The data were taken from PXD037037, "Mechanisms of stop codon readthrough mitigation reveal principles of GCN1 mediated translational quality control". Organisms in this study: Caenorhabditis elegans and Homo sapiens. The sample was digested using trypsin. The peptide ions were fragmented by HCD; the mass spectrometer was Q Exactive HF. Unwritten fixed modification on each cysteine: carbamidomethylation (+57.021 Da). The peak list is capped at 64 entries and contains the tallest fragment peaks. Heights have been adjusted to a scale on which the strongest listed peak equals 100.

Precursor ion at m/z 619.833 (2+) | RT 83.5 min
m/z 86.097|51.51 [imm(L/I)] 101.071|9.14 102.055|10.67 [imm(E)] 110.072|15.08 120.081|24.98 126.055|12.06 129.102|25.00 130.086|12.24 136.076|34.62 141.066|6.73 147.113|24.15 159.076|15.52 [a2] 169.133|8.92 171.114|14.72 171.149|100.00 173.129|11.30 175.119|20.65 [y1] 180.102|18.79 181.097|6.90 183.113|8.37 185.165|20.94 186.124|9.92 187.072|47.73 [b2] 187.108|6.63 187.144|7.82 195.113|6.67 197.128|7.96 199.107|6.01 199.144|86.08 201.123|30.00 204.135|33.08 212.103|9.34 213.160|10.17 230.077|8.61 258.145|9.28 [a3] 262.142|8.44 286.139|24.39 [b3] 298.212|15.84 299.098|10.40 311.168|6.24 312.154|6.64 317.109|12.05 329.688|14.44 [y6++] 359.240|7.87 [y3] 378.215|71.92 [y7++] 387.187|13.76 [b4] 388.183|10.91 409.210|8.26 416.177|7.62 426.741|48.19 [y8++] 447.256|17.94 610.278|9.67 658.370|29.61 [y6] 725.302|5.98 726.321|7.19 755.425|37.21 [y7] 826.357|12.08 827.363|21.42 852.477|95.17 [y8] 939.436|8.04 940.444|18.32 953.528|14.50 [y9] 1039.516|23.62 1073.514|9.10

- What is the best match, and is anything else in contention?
  GEVTPPPAMLAR (99%)

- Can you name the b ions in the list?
  b2, b3 and b4.

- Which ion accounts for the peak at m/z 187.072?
  m/z 187.072 is due to b2, that is, the first 2 residues (GE), charge 1+.

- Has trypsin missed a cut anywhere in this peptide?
  No missed cleavages.